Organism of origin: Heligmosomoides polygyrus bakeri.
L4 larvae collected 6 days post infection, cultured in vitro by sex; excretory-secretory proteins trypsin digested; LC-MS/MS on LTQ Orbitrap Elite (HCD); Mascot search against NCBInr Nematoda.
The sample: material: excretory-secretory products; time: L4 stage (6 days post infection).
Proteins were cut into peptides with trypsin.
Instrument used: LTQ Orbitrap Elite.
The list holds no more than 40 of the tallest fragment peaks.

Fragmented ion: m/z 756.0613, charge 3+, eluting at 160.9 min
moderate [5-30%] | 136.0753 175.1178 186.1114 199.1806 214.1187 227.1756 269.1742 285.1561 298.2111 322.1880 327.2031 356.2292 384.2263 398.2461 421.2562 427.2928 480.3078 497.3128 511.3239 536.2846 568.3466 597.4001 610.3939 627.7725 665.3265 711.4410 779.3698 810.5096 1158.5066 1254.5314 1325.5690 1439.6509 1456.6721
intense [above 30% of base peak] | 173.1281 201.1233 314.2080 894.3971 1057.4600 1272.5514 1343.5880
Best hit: SILLAVNVLANTYDNEDVFR
Confidence in the match: 0.99
Modifications: none
Elemental formula: C101H160N26O33
Theoretical neutral mass: 2265.1641 Da
Precursor mass error: -0.9 ppm
Share of listed intensity explained: 89%
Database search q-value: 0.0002
Measured neutral mass: 2265.162 Da
Annotated peaks:
136.08: imm Y
173.13: a2+
175.12: y1+
199.18: int. IL-CO
201.12: b2+
214.12: int. VN
227.18: int. IL
285.16: int. AVN
298.21: int. LLA
314.21: b3+
322.19: y2+
327.20: int. NVL
384.23: int. AVNV
421.26: y3+
427.29: b4+
536.28: y4+
597.40: b6+
627.77: y10-H2O++
665.33: y5+
711.44: b7+
779.37: y6+
810.51: b8+
894.40: y7+
1057.46: y8+
1158.51: y9+
1254.53: y10-H2O+
1272.55: y10+
1325.57: y11-H2O+
1343.59: y11+
1439.65: y12-NH3+
1456.67: y12+